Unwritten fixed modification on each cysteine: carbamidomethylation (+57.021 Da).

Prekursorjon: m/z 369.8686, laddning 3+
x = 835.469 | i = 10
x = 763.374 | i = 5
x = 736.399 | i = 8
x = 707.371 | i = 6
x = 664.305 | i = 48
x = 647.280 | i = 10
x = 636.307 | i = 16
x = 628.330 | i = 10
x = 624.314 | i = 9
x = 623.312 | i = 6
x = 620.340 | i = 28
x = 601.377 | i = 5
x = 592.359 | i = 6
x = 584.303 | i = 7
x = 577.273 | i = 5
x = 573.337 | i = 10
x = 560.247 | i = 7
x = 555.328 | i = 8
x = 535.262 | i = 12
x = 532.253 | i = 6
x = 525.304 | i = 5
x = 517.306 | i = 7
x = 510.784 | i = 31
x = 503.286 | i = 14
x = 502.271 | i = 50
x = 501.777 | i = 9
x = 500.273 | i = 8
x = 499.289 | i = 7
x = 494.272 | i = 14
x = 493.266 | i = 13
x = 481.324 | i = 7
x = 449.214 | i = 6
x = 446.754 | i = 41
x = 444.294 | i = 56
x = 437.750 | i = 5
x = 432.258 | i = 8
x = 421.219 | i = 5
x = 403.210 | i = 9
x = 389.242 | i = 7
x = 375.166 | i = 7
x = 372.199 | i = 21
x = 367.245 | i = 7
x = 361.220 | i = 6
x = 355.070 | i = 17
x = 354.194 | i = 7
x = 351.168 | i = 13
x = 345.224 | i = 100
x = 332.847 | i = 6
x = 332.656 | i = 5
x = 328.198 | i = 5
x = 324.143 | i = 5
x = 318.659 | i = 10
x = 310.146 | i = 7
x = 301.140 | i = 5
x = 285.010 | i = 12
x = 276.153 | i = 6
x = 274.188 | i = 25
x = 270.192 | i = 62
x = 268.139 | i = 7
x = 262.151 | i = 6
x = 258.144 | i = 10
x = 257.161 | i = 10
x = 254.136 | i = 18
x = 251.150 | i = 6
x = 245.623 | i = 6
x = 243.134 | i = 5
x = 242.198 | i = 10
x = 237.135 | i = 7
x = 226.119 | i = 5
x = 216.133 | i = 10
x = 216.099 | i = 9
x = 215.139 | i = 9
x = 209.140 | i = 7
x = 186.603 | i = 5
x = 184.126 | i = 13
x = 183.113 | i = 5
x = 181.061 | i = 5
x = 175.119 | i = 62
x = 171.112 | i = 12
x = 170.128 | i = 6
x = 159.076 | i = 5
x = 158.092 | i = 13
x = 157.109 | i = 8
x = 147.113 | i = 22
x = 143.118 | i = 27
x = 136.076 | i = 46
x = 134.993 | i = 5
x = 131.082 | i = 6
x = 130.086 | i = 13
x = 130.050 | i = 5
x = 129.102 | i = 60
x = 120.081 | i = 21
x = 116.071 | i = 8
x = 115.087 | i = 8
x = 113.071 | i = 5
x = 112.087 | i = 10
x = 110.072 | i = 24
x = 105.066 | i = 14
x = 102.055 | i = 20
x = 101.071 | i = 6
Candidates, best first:
#1 SQRYEVAVR [99%]
Modified residues: none
Molecular formula: C47H78N16O15
Mass error: +0.6 ppm
Bond coverage: 8 of 8
Order not shown by the fragments: none
Explained peaks:
175.119  y1
274.188  y2
345.224  y3
444.294  y4
573.337  y5
736.399  y6
446.754  y7^2
510.784  y8^2
216.099  b2
372.199  b3
186.603  b3^2
535.262  b4
664.305  b5
332.656  b5^2
763.374  b6
157.109  y1-H2O
158.092  y1-NH3
257.161  y2-NH3
328.198  y3-NH3
555.328  y5-H2O
437.750  y7-H2O^2
501.777  y8-H2O^2
502.271  y8-NH3^2
647.280  b5-NH3
324.143  b5-NH3^2
636.307  a5
143.118  internal-VA-CO
171.112  internal-VA
449.214  internal-RYE
577.273  internal-QRYE
101.071  imm(Q)
102.055  imm(E)
112.087  imm(R-NH3)
136.076  imm(Y)

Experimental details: Sampled organism(s): Homo sapiens. The sample: strain: HCC1143; material: cells; extract: HLA class I bound peptides (immunoprecipitation); method: Q Exactive. Fragmentation type: HCD.